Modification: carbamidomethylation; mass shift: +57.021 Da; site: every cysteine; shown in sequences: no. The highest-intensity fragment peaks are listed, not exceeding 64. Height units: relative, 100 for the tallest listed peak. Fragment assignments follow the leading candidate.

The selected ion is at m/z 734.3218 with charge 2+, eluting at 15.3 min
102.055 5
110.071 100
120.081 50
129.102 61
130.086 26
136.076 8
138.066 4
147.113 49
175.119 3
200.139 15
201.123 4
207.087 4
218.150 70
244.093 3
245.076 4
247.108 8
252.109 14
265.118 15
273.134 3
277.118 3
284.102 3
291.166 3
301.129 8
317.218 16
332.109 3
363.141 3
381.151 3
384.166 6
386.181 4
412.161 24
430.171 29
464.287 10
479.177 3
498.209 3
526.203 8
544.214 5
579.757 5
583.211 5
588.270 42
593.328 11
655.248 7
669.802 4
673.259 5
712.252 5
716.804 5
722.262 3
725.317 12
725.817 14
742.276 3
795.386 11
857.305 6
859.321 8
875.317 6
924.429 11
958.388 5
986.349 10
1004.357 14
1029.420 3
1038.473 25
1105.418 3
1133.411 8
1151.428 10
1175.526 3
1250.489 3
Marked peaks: y1 = 147.113, y2 = 218.150, y3 = 317.218, y4 = 464.287, y5 = 593.328, y7 = 795.386, y8 = 924.429, y9 = 1038.473, y10 = 1175.526, y10(2+) = 588.270, y11(2+) = 669.802, b3 = 430.171, b4 = 544.214, b5 = 673.259, b7 = 875.317, b8 = 1004.357, b9 = 1151.428, b10 = 1250.489, y1-H2O = 129.102, y1-NH3 = 130.086, y2-H2O = 200.139, y2-NH3 = 201.123, y10-NH3(2+) = 579.757, b3-H2O = 412.161, b4-H2O = 526.203, b5-H2O = 655.248, b6-H2O = 742.276, b7-H2O = 857.305, b8-H2O = 986.349, b9-H2O = 1133.411, a1 = 102.055, a2 = 265.118, parent-H2O(2+) = 725.317, internal-NE = 244.093, internal-DE = 245.076, internal-HN = 252.109, internal-YH-CO = 273.134, internal-EF = 277.118, internal-YH = 301.129, internal-ESD = 332.109, internal-HNE-H2O = 363.141, internal-HNE = 381.151, internal-SDEF = 479.177, imm(H) = 110.071, imm(F) = 120.081, imm(Y) = 136.076, parent-H2O(2+) iso1 = 725.817
Match: EYHNESDEFVAK [99%]
Modifications: none; Backbone bonds with an ion: 10 of 11; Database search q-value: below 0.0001; Species: Aliivibrio salmonicida; Precursor neutral mass: 1466.629 Da; Order not shown by the fragments: S6-D7

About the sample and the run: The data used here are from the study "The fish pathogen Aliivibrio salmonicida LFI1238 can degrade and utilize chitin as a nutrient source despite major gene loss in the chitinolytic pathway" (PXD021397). Species of origin: Aliivibrio salmonicida LFI1238. Sample conditions: strain: LFI1238; medium: minimal medium with 1% beta-chitin as sole carbon source; time: mid-exponential phase. Proteins were digested with trypsin. Which instrument and fragmentation? Q Exactive and HCD.